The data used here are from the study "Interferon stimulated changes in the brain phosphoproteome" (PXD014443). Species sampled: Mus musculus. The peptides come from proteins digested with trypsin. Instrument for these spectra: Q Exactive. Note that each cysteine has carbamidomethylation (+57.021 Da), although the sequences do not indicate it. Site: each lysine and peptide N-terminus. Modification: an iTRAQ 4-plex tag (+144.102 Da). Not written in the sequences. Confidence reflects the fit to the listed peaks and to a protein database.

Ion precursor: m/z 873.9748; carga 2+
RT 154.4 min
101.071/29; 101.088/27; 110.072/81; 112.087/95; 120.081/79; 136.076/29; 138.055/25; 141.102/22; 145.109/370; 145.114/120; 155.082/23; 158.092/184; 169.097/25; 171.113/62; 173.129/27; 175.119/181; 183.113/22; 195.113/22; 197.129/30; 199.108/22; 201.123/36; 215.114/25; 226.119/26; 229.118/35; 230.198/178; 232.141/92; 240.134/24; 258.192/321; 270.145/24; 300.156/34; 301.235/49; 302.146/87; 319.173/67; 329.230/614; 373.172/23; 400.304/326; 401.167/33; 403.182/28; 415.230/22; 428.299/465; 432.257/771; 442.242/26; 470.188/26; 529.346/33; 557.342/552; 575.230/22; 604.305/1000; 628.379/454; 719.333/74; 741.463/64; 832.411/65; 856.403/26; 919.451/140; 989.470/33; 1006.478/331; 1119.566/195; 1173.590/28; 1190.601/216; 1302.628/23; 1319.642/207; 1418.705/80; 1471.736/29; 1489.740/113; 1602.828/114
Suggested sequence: LAVEALSSLDGDLSGR 0.99
Modifications: only the fixed ones; Chemical formula: C71[13C]3H127N20[15N]O27; Mass error: +4.0 ppm; Explained intensity: 90%; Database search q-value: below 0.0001; Protein: Creatine kinase B-type (Ckb, Q04447); Measured neutral mass: 1745.935 Da
Fragment annotation: y1 (175.119), y2 (232.141), y3 (319.173), y4 (432.257), y6 (604.305), y7 (719.333), y8 (832.411), y9 (919.451), y10 (1006.478), y11 (1119.566), y12 (1190.601), y13 (1319.642), y14 (1418.705), y15 (1489.740), b1 (258.192), b2 (329.230), b3 (428.299), b4 (557.342), b5 (628.379), b6 (741.463), y1-NH3 (158.092), y2-NH3 (215.114), y3-NH3 (302.146), y4-NH3 (415.230), y13-NH3 (1302.628), y15-H2O (1471.736), a1 (230.198), a2 (301.235), a3 (400.304), a4 (529.346), internal-AV (171.113), internal-LS-CO (173.129), internal-LS-H2O (183.113), internal-LS (201.123), internal-VE (229.118), internal-AVE (300.156), internal-SLDG (373.172), internal-LDGD (401.167), internal-SSLD (403.182), imm(R-NH3) (112.087), tag ion (145.109)